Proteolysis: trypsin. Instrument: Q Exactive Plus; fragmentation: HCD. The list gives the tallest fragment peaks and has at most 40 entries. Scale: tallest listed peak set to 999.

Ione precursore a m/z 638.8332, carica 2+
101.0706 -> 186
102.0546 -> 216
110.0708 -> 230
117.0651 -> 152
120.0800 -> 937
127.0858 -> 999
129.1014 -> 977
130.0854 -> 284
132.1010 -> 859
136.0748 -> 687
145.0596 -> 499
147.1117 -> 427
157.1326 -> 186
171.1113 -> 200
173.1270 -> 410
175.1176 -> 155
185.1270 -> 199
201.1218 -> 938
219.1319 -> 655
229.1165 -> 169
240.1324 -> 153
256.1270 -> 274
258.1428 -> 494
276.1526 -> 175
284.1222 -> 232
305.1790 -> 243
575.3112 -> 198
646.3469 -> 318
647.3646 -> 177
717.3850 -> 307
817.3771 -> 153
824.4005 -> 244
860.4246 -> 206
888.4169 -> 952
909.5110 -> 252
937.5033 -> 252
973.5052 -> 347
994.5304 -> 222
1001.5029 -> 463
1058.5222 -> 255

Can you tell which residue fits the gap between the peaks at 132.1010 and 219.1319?
Taking the difference yields 87.0309, in agreement with serine (S), residue mass 87.0320.

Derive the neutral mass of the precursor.
1275.652 Da, the result of (m/z minus 1.00728) times 2.

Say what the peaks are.
b8+ = 888.4169, a2+ = 201.1218, y1+ = 132.1010, y2+ = 219.1319, y3-H2O+ = 258.1428, b9+ = 1001.5029, a9+ = 973.5052, b10+ = 1058.5222, b9-CH4SO+ = 937.5033, b10-CH4SO+ = 994.5304, a8+ = 860.4246, y3+ = 276.1526, b2+ = 229.1165, b7+ = 817.3771

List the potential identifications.
DLM(ox)DRLGAIGSL - 0.99

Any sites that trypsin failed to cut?
The enzyme failed to cut after R5, giving a count of 1.